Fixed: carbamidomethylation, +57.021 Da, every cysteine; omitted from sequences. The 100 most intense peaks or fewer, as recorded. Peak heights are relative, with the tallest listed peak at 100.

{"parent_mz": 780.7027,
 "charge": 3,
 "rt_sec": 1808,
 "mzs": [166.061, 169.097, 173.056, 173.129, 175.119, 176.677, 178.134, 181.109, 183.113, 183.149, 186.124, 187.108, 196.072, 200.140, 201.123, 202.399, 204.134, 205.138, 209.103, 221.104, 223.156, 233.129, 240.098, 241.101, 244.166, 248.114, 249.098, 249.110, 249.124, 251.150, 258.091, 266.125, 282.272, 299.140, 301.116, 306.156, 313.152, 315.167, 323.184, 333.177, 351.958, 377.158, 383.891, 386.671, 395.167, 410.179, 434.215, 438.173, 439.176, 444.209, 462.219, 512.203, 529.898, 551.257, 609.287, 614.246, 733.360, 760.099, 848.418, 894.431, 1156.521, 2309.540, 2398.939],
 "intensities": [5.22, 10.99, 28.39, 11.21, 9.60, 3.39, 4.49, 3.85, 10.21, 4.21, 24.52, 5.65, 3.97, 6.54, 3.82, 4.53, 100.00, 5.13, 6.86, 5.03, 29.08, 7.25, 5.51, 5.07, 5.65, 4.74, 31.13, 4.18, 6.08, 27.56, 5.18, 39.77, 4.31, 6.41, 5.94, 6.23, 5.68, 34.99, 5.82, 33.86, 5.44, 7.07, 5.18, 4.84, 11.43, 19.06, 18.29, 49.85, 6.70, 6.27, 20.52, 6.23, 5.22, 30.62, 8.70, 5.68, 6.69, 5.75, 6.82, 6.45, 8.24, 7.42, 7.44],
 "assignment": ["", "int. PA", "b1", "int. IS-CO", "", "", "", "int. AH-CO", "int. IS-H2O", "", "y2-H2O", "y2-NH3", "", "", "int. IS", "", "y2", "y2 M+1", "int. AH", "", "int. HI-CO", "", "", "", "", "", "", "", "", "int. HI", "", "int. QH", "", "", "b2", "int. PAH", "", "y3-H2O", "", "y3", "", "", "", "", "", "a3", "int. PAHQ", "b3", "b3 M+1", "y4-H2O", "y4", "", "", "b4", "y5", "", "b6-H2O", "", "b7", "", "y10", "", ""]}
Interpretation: [+43.0058]-EQHISIPAHQVDADFFEEGK
Certainty: 90%
Formula: C103H150N28O35
Intensity explained: 72%
Order taken from the database: S5-P7, A8-Q10, V11-F15, G19-K20

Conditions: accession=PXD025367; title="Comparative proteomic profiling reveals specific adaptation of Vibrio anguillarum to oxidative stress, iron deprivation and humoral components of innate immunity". Sample: Vibrio anguillarum. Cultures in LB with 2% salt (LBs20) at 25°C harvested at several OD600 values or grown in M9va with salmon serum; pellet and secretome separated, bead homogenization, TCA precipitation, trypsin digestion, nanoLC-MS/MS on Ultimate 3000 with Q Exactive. Peptides were produced with trypsin as the protease. Spectra were acquired by HCD fragmentation; the instrument was Q Exactive.